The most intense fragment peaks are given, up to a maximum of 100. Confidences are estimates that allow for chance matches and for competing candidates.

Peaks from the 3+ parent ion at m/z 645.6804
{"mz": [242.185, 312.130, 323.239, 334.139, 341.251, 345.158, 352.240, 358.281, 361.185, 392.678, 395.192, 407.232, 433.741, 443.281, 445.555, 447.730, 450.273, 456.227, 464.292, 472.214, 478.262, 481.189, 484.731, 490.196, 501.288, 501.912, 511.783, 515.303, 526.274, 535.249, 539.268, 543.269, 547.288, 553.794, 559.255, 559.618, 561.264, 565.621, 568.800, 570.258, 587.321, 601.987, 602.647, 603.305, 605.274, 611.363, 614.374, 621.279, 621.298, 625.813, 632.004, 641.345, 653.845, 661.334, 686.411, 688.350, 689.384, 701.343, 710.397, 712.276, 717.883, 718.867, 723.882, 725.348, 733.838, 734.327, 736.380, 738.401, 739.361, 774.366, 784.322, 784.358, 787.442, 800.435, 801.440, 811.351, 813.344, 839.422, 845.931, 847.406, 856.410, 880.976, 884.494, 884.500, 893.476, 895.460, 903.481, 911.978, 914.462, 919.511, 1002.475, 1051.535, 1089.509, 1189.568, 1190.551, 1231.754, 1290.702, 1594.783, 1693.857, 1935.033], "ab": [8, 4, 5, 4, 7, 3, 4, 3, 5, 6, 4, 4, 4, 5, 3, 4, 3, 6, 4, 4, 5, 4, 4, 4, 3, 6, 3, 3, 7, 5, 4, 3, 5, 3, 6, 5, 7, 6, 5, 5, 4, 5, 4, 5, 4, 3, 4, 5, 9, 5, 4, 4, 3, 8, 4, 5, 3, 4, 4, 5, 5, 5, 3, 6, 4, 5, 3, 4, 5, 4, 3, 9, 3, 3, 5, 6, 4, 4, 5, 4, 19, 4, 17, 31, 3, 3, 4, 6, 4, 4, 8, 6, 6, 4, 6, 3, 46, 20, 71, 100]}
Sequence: IKVC(cam)LADNHPVTHFGVK
Certainty: firm, 99%
PTMs: carbamidomethylation on C4; Calculated monoisotopic mass: 1934.0196 Da; Mass error: -0.1 ppm; Share of listed intensity explained: 42%; Bond coverage: 11 of 16; Measured neutral mass: 1934.019 Da; Stretches of unproven order: I1-K2, V11-T12, F14-K17
Interpreted peaks:
242.19	b2
323.24	b3-H2O
341.25	b3
345.16	internal C(cam)LA
433.74	y8-H2O^2
450.27	y4
501.29	b4
526.27	b9^2
587.32	y5
614.37	b5
625.81	y11^2
661.33	y12^2
717.88	y13^2
787.44	y7
800.44	b7
884.50	y8
914.46	b8
1051.54	b9
1594.78	y14
1693.86	y15
1935.03	prec
Probably co-isolated: VTSFAYPYGER, 2+, precursor 645.31. Ions: y3 361.19, y5 621.30, y6 784.36, y8 1002.48, y10 1190.55

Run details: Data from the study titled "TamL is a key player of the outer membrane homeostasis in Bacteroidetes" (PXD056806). Organism of origin: Flavobacterium johnsoniae. The enzyme used for digestion was trypsin. Data acquired on timsTOF Pro.